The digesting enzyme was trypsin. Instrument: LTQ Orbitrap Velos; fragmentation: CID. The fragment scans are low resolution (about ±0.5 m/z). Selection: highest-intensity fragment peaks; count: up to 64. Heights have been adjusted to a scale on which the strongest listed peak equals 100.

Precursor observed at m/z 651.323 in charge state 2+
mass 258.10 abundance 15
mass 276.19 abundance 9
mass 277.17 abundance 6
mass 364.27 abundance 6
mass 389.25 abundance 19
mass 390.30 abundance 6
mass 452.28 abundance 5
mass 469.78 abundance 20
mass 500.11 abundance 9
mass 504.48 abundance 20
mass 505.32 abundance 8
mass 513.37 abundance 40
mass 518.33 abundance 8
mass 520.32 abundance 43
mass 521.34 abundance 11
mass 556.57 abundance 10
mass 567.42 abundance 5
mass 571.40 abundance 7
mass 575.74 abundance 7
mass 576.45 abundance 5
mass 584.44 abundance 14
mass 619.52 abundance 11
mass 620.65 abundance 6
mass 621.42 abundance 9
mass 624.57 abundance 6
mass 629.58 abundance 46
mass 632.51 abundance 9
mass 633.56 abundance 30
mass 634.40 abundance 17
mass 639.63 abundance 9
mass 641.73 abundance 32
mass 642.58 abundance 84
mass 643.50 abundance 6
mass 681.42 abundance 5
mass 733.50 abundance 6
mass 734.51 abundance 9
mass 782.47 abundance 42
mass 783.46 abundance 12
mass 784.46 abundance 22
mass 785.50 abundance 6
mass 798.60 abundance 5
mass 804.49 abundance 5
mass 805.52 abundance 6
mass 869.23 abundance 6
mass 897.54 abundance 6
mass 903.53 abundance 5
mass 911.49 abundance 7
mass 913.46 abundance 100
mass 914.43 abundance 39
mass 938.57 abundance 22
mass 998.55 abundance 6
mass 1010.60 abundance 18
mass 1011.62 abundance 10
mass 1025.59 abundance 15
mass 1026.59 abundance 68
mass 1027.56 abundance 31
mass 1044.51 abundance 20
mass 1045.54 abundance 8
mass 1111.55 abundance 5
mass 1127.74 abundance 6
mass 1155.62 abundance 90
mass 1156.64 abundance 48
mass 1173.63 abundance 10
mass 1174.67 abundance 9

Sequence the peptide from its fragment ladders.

The neutral mass of the precursor (m/z 651.323, 2+) is 1300.631 Da.

Starting from water plus a proton (19.018), the y series reads from the C-terminus:
y2 276.19: +257.17 = a gap that could be A + W, or E + K/Q, or R + T
y3 389.25: +113.06 = L/I
y4 518.33: +129.08 = E
y5 681.42: +163.09 = Y
y6 782.47: +101.05 = T
y7 897.54: +115.07 = D
y8 1044.51: +146.97 = F
From the last y ion up to MH+: 257.13 = a gap that could be A + W, or E + K/Q, or R + T

b ions read from the N-terminal end; the starting point is a proton (1.007):
b2 258.10: +257.09 = a gap that could be A + W, or E + K/Q, or R + T
b4 520.32: +262.22 = a gap that could be D + F, or D + M(+15.99), or M + M, or V + Y
b5 621.42: +101.10 = T
b6 784.46: +163.04 = Y
b7 913.46: +129.00 = E
b8 1026.59: +113.13 = L/I
b9 1155.62: +129.03 = E
Step from the final b ion to the whole peptide (MH+ - H2O): 128.01 = K/Q

Result: <gap 257.09>FDTYELE(K/Q), incomplete where a mass is shown. L is written for L/I.

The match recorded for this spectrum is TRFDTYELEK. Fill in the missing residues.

257.09: TR, 257.149 by calculation
Whole peptide: calculated 1300.630 Da, measured 1300.631.

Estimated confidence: confident, 99%
Fragment matches: 258.10 -> b2+; 276.19 -> y2+; 389.25 -> y3+; 390.30 -> y3+ isotope; 518.33 -> y4+; 520.32 -> b4+; 521.34 -> b4+ isotope; 621.42 -> b5+; 642.58 -> precursor-H2O++; 681.42 -> y5+; 782.47 -> y6+; 783.46 -> y6+ isotope; 784.46 -> b6+; 785.50 -> b6+ isotope; 897.54 -> y7+; 913.46 -> b7+; 914.43 -> b7+ isotope; 998.55 -> a8+; 1026.59 -> b8+; 1027.56 -> b8+ isotope; 1044.51 -> y8+; 1045.54 -> y8+ isotope; 1155.62 -> b9+; 1156.64 -> b9+ isotope